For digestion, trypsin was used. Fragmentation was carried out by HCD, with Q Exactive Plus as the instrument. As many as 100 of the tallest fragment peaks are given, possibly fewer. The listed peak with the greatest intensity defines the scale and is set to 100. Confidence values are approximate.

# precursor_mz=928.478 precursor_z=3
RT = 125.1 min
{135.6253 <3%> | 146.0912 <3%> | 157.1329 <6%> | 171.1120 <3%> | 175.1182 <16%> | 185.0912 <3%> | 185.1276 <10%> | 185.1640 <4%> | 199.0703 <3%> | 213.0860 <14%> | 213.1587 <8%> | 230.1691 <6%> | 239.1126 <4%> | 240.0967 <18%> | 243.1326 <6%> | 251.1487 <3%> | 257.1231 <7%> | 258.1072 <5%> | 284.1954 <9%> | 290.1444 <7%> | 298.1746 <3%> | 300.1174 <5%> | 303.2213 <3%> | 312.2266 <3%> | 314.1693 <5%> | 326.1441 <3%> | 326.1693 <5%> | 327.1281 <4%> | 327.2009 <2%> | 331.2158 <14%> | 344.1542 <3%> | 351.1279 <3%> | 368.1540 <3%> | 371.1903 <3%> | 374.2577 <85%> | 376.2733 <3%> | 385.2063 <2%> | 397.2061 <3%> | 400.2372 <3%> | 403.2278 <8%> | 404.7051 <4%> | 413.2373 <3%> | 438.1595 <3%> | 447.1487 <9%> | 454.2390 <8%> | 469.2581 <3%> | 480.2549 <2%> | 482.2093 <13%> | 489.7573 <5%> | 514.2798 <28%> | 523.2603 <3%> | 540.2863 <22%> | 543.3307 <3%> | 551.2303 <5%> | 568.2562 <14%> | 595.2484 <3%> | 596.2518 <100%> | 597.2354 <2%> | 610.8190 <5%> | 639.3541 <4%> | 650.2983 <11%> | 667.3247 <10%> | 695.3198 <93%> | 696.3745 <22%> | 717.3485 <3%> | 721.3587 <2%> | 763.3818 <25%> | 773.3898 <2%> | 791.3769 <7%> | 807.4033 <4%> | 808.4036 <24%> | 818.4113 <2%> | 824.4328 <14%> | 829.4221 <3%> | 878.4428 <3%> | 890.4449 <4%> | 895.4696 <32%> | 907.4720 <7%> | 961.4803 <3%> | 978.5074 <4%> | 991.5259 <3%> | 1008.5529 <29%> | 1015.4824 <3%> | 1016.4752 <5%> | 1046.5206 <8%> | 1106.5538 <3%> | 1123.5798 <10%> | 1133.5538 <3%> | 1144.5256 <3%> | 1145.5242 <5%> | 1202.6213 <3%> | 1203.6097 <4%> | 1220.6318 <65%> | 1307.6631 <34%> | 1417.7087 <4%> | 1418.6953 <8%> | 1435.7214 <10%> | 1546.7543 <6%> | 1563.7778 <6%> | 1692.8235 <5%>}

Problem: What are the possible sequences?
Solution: [TMT6plex]-TC[Trioxidation]NVLVALEQQSPDIAQGVHLDR (fairly confident)

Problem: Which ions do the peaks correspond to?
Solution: internal AL-CO = 157.1329; internal VA = 171.1120; y1 = 175.1182; internal SP = 185.0912; internal AL = 185.1276; internal VL-CO = 185.1640; internal PD = 213.0860; internal VL = 213.1587; cleaved tag = 230.1691; internal EQ-H2O = 240.0967; internal LE = 243.1326; internal HL = 251.1487; internal QQ = 257.1231; internal EQ = 258.1072; internal LVA = 284.1954; y2 = 290.1444; internal SPD = 300.1174; a1 = 303.2213; internal VLV = 312.2266; internal ALE = 314.1693; internal QQS-H2O = 326.1441; internal PDI = 326.1693; internal NVL = 327.2009; b1 = 331.2158; internal QQS = 344.1542; internal LEQ = 371.1903; internal PDIA = 397.2061; y3 = 403.2278; internal VALE = 413.2373; b2 = 482.2093; y4-NH3 = 523.2603; y4 = 540.2863; a3 = 568.2562; b3 = 596.2518; y11^2 = 610.8190; y5 = 639.3541; a4 = 667.3247; b4 = 695.3198; y6 = 696.3745; y14-H2O^2 = 773.3898; b5-NH3 = 791.3769; y7-NH3 = 807.4033; b5 = 808.4036; y7 = 824.4328; y8-NH3 = 878.4428; b6-NH3 = 890.4449; y8 = 895.4696; b6 = 907.4720; b7-NH3 = 961.4803; b7 = 978.5074; y9-NH3 = 991.5259; y9 = 1008.5529; y10-NH3 = 1106.5538; y10 = 1123.5798; b9-H2O = 1202.6213; b9-NH3 = 1203.6097; b9 = 1220.6318; y12 = 1307.6631; y13-H2O = 1417.7087; y13-NH3 = 1418.6953; y13 = 1435.7214; b12-NH3 = 1546.7543; b12 = 1563.7778; y15 = 1692.8235